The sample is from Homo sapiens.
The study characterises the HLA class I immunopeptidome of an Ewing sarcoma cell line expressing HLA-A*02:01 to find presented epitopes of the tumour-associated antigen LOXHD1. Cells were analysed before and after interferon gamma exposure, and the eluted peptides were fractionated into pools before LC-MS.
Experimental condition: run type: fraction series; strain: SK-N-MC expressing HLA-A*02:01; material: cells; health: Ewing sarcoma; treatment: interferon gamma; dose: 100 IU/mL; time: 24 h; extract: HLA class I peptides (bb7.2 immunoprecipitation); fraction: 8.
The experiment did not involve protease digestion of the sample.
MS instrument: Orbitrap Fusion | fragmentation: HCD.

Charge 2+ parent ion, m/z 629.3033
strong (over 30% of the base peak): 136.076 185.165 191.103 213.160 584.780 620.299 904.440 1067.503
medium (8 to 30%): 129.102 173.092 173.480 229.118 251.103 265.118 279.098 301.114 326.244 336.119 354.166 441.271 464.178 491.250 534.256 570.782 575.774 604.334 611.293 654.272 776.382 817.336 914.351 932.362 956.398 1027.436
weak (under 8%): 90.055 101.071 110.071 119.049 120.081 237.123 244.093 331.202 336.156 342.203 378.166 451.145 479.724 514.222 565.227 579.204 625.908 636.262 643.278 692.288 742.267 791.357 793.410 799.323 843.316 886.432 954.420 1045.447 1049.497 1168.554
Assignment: VLIDYGDQYTA
Confidence in the match: 99%
Intensity explained: 74% | Cleavages seen: 8 of 10 | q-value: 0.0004 | Protein match: Nucleoside diphosphate kinase homolog 7 (NME7, Q9Y5B8) | Protein's organism: Homo sapiens
Identified fragments: Y immonium = 136.08, y2 = 191.10, b9 = 1067.50, b2 = 213.16, a2 = 185.17, parent-H2O++ = 620.30, b8 = 904.44, b4 = 441.27, y8 = 932.36, b5 = 604.33, b3 = 326.24, DY-CO internal = 251.10, DYG internal = 336.12, y9-H2O = 1027.44, y7 = 817.34, y6 = 654.27, YGDQ internal = 464.18, DY internal = 279.10, GDQ internal = 301.11, YT internal = 265.12, b7 = 776.38, y2-H2O = 173.09, y3 = 354.17, y8-H2O = 914.35, ID internal = 229.12, y9 = 1045.45, DYGD internal = 451.15, b10 = 1168.55, LID internal = 342.20, y6-H2O = 636.26, Q immonium = 101.07, y3-H2O = 336.16, DQ internal = 244.09, b9-H2O = 1049.50, y7-H2O = 799.32, YT-CO internal = 237.12, b8-H2O = 886.43, y1 = 90.06